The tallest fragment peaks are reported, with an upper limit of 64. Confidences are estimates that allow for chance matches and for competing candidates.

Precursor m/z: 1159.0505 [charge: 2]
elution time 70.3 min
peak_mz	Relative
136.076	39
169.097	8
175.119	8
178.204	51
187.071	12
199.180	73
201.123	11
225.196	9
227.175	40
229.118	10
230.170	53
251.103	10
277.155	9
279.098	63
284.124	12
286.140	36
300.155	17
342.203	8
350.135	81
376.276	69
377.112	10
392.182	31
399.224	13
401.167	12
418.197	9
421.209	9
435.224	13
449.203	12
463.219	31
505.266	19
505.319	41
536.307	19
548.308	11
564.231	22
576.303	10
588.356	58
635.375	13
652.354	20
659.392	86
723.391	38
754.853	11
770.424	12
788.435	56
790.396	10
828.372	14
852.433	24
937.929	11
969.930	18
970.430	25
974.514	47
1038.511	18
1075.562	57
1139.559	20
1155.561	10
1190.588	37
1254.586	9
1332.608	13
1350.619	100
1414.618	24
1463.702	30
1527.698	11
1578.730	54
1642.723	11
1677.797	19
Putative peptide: LIYDAVDIC[Carbamidomethyl]DTWEAM[Oxidation]EK[TMT6plex]
Chance of being right: 99%
Modifications: carbamidomethylation on C9, oxidation on M15 and a TMT 6/10/11-plex tag on K17
Formula: C99[13C]4H158N21[15N]O34S2
Matched intensity: 76%
Bond coverage: 14 of 16
Species: Mus musculus
Neutral mass: 2316.086 Da
Order not shown by the fragments: Y3-D4
Ions assigned: [(136.076, "Imm-Y"), (199.180, "a2+"), (227.175, "b2+"), (230.170, "whole tag"), (286.140, "internal DAV"), (350.135, "internal YDA"), (376.276, "y1+"), (377.112, "internal C[Carbamidomethyl]DT"), (392.182, "internal IYD"), (399.224, "internal AVDI"), (401.167, "internal DAVD"), (449.203, "internal YDAV"), (463.219, "internal IYDA"), (505.266, "b4+"), (505.319, "y2+"), (548.308, "a5+"), (576.303, "b5+"), (588.356, "y3-CH4SO+"), (652.354, "y3+"), (659.392, "y4-CH4SO+"), (723.391, "y4+"), (788.435, "y5-CH4SO+"), (790.396, "b7+"), (852.433, "y5+"), (974.514, "y6-CH4SO+"), (1038.511, "y6+"), (1075.562, "y7-CH4SO+"), (1139.559, "y7+"), (1190.588, "y8-CH4SO+"), (1254.586, "y8+"), (1350.619, "y9-CH4SO+"), (1414.618, "y9+"), (1463.702, "y10-CH4SO+"), (1527.698, "y10+"), (1578.730, "y11-CH4SO+"), (1642.723, "y11+"), (1677.797, "y12-CH4SO+")]

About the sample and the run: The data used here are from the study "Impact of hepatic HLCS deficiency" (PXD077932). Organism of origin: Mus musculus. Sample details: run type: fraction series; material: liver; genotype: Hlcs floxed; time: 24 h fasted; tmt mix: eGFP-injected control and iCre-injected Hlcs liver knockout; fraction: 18. Peptides were generated by digestion with trypsin. Acquisition details: instrument Orbitrap Fusion Lumos, fragmentation HCD.